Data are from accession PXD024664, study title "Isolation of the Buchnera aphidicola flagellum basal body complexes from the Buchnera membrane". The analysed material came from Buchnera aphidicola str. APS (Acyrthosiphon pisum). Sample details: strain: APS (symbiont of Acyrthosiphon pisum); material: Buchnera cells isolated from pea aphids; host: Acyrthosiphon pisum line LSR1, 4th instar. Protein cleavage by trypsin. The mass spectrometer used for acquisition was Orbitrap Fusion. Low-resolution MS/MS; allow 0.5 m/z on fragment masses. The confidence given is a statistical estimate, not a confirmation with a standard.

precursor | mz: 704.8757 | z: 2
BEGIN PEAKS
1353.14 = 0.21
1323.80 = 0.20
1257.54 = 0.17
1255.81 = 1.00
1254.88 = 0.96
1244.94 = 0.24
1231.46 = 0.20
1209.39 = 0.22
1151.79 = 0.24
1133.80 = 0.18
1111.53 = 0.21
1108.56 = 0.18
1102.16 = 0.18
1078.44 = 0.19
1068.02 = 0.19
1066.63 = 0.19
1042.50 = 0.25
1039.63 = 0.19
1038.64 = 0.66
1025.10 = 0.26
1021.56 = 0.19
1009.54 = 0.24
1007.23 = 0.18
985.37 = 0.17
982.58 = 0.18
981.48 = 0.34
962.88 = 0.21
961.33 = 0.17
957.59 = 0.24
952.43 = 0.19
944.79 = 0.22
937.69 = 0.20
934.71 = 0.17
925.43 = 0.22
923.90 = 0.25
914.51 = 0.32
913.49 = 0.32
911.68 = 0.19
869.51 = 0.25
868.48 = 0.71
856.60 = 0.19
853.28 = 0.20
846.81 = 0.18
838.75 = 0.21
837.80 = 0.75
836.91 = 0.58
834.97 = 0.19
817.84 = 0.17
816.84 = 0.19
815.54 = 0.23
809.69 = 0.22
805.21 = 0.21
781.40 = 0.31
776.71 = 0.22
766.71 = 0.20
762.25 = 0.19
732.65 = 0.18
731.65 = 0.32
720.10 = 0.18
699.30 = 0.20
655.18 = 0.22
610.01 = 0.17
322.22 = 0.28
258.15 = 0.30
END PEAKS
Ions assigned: 258.15 b3 | 322.22 y2 | 781.40 y7 | 868.48 y8 | 869.51 y8 13C | 981.48 y9 | 982.58 y9 13C | 1021.56 y10-17 | 1038.64 y10 | 1039.63 y10 13C
Possible peptides: {"SGLLGLSGISSDFR": "fairly confident, 90%"}
Formula: C61H101N17O21; Calculated monoisotopic mass: 1407.7358 Da; Share of listed intensity explained: 20%; Backbone bonds with an ion: 6 of 13; Source protein: Acetate kinase (ackA, P57272); Residues: 277-290; Precursor neutral mass: 1407.737 Da